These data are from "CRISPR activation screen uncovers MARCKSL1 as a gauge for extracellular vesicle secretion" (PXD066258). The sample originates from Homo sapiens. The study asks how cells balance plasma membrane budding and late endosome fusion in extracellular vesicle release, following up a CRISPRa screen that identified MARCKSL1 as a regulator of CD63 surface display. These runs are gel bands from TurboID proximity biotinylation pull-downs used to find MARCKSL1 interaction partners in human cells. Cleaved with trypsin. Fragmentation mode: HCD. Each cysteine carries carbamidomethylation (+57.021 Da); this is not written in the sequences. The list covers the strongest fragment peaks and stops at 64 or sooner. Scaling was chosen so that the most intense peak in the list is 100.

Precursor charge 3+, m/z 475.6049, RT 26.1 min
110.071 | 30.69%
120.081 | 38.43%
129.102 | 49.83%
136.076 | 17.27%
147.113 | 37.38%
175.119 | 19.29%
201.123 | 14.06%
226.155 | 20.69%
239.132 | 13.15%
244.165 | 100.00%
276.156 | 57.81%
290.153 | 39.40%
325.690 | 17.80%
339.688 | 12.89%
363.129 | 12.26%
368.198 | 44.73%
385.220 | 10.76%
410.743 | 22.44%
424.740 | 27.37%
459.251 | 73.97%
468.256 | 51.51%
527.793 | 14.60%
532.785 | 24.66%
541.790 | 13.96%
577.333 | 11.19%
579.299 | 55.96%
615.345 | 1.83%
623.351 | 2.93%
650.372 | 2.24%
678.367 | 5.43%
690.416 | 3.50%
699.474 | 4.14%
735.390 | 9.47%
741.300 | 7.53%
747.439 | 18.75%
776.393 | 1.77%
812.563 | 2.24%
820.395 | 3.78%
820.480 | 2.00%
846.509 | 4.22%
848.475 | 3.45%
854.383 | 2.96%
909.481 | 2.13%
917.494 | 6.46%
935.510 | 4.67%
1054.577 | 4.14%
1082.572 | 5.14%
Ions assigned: {"147.113": "y1", "244.165": "y2", "577.333": "y5", "690.416": "y6", "747.439": "y7", "846.509": "y8", "385.220": "b3", "579.299": "b5", "290.153": "b5^2+", "678.367": "b6", "339.688": "b6^2+", "735.390": "b7", "368.198": "b7^2+", "848.475": "b8", "424.740": "b8^2+", "935.510": "b9", "468.256": "b9^2+", "1082.572": "b10", "541.790": "b10^2+", "129.102": "y1-H2O", "226.155": "y2-H2O", "917.494": "b9-H2O", "459.251": "b9-H2O^2+", "532.785": "b10-H2O^2+", "650.372": "a6", "820.480": "a8", "1054.577": "a10", "201.123": "int IS", "110.071": "H immonium", "120.081": "F immonium"}
Best hit: LRN(deam)GHVGISFVPK
Confidence: 0.98
Molecular formula: C65H105N19O17 | Monoisotopic mass: 1423.7936 Da | Precursor mass error: -0.5 ppm | Cleavages seen: 9 of 12 | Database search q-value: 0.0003 | Protein match: Filamin-A (FLNA, P21333) | Measured neutral mass: 1423.793 Da